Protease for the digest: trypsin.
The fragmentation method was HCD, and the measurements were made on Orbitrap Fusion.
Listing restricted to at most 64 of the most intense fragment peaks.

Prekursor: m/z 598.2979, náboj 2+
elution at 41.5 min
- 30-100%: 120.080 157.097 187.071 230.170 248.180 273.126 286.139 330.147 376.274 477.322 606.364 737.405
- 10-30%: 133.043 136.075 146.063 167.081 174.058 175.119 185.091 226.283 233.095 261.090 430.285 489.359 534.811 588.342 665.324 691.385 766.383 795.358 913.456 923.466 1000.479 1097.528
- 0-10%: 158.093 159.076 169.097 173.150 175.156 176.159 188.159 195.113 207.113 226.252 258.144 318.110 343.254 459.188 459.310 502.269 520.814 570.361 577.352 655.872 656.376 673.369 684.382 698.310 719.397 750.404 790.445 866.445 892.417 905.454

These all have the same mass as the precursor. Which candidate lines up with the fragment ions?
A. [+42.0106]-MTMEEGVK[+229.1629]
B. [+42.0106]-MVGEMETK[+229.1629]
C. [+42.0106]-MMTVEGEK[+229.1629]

Answer: B
How many b and y ions does each candidate match? 3 for A, 10 for B and 4 for C.

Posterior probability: 99%
Interpreted peaks:
y1: 376.274
y2: 477.322
y3: 606.364
y4: 737.405
y5: 866.445
y6: 923.466
b1: 174.058
b2: 273.126
b3: 330.147
b4: 459.188
y2-H2O: 459.310
y4-H2O: 719.397
y6-H2O: 905.454
a1: 146.063
int. VGE: 286.139
int. GEM: 318.110
cleaved tag: 230.170